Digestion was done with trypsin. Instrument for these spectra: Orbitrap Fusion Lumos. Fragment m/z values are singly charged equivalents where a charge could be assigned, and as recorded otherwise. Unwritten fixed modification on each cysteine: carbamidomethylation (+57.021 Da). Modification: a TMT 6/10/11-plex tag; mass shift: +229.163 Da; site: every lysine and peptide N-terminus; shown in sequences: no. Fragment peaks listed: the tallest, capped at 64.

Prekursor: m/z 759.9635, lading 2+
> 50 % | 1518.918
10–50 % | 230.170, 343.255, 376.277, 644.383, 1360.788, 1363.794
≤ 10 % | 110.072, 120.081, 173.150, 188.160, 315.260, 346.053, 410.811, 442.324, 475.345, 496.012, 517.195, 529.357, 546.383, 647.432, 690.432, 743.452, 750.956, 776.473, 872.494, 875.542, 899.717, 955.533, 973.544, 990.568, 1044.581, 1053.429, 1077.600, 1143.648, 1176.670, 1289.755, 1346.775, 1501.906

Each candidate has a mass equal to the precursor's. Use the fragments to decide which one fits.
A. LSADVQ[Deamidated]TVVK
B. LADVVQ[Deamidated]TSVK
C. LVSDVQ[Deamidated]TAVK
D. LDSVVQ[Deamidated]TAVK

C, which is LVSDVQ[Deamidated]TAVK. The number of matched b and y ions is 6 for A, 6 for B, 18 for C and 14 for D.

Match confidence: 99%
Ion assignments: intact tag at 230.170, a1 at 315.260, b1 at 343.255, y1 at 376.277, b2 at 442.324, y2 at 475.345, b3 at 529.357, y3 at 546.383, b4 at 644.383, y4 at 647.432, b5 at 743.452, parent-18^2 at 750.956, y5 at 776.473, b6 at 872.494, y6 at 875.542, b7-18 at 955.533, b7 at 973.544, y7 at 990.568, b8 at 1044.581, y8 at 1077.600, b9 at 1143.648, y9 at 1176.670, parent at 1518.918